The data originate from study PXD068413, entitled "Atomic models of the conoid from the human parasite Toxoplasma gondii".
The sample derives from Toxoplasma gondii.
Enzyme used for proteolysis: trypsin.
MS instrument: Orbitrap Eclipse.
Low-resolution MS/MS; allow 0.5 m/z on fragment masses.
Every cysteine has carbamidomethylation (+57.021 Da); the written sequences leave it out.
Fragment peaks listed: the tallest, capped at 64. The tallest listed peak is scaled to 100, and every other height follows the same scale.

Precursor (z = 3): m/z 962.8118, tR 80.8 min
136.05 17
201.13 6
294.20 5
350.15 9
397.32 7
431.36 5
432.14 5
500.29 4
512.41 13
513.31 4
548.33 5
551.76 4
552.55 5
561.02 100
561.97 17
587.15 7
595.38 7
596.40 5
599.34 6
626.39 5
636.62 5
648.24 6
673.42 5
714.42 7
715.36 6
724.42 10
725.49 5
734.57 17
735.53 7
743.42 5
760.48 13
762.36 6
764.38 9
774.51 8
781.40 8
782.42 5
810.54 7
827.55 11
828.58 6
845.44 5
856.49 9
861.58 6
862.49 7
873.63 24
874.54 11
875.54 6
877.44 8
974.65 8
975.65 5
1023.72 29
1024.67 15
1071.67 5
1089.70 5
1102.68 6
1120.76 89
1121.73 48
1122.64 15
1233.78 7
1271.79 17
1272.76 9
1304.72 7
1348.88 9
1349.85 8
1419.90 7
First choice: VTGQNM[Oxidation]LISETNYADLPPVLDSDHLK 99%
PTMs: oxidation on M6
Elemental formula: C125H200N32O44S
Theoretical neutral mass: 2885.4117 Da
Explained intensity: 67%
Bonds covered: 16 of 25
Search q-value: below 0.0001
Protein: Glycerophosphodiester phosphodiesterase family protein (TGME49_256090, S8F6R9)
Protein positions: 110-135
Protein's organism: Toxoplasma gondii
Precursor neutral mass: 2885.414 Da
Identified fragments: 136.05 -> Y immonium; 201.13 -> b2; 397.32 -> y3; 500.29 -> b5; 512.41 -> y4; 513.31 -> y4 13C; 561.02 -> y10 2+; 599.34 -> y5; 714.42 -> y6; 734.57 -> b13 2+; 743.42 -> b7-NH3; 760.48 -> b7; 810.54 -> y7-NH3; 827.55 -> y7; 828.58 -> y7 13C; 856.49 -> b8-NH3; 873.63 -> b8; 874.54 -> b8 13C; 1023.72 -> y9; 1024.67 -> y9 13C; 1071.67 -> b10-H2O; 1089.70 -> b10; 1102.68 -> y10-H2O; 1120.76 -> y10; 1121.73 -> y10 13C; 1233.78 -> y11; 1304.72 -> b12; 1348.88 -> y12; 1349.85 -> y12 13C; 1419.90 -> y13